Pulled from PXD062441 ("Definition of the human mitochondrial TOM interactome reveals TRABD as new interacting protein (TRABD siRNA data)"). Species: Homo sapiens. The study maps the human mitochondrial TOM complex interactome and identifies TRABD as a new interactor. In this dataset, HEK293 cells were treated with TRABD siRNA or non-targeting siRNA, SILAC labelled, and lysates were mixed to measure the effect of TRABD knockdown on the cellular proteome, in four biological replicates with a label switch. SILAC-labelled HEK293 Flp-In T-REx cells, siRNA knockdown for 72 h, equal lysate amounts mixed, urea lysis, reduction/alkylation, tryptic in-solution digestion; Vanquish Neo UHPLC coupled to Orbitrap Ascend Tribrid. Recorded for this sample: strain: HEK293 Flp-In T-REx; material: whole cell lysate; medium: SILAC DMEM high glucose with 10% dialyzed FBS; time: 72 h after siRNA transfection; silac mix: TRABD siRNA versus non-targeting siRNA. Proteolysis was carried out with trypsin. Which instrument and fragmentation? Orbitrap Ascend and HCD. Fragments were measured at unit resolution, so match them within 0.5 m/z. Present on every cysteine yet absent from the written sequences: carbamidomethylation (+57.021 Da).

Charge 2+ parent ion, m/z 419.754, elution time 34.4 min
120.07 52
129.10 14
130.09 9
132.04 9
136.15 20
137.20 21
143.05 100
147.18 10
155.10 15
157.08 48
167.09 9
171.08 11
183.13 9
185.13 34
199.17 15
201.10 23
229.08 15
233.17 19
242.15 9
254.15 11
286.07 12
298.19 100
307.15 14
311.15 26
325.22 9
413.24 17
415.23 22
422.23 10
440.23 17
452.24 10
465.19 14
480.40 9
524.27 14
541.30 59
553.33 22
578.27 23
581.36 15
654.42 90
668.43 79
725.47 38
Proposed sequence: ALIQDIR(+10)
Match confidence: 30%
Competing matches: AILQDLR(+10) (30%); ALLQDLR(+10) (30%)
Peak identities for the leading candidate: y2 or b3 at 298.19; y5 at 654.42; y4 at 541.30; a2 at 157.08; y1 or b2 at 185.13; y3 at 413.24; b5-NH3 or y4-NH3 at 524.27; b2-H2O or y1-H2O at 167.09